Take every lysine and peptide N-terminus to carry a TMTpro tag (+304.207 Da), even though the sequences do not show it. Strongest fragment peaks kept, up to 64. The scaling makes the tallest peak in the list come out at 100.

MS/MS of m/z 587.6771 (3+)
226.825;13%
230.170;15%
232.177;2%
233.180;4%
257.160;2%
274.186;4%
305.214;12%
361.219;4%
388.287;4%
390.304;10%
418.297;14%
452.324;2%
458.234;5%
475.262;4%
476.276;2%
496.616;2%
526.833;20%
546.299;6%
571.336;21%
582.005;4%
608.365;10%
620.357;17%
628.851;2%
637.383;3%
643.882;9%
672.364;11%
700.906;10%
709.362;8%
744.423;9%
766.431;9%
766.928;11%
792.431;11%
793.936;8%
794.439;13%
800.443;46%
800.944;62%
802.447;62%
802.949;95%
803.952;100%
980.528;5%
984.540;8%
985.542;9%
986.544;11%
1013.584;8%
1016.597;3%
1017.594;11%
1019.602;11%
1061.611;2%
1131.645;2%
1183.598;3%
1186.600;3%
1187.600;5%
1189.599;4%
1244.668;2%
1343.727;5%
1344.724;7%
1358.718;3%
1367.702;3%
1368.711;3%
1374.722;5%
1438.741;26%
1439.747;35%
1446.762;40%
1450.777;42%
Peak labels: y2 +VR 274.186 | y3 +S 361.219 | y4 +N 475.262 | y5 +A 546.299 | y6 +Y 709.362 | y7(2+) +K 571.336 | y8(2+) +D 628.851 | y9 +S 1343.727 | y9(2+) 672.364 | b1 +I 418.297 | b3 +SD 620.357 | b4(2+) +K 526.833 | b5(2+) +Y 608.365 | b6(2+) +A 643.882 | b7(2+) +N 700.906 | b8(2+) +S 744.423 | y2-17 257.160 | y4-17 458.234 | a1 390.304 | p-17(3+) 582.005 | whole tag 305.214 | y9 M+1 1344.724
Proposed peptide: ISDKYANSVR - 99%
Calculated mass: 1760.0078 Da; Mass error: +1.0 ppm; Cleavages seen: 8 of 9; Order not shown by the fragments: V9-R10

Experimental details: Proteolysis: trypsin. Tandem mass spectra were obtained on Orbitrap Fusion Lumos.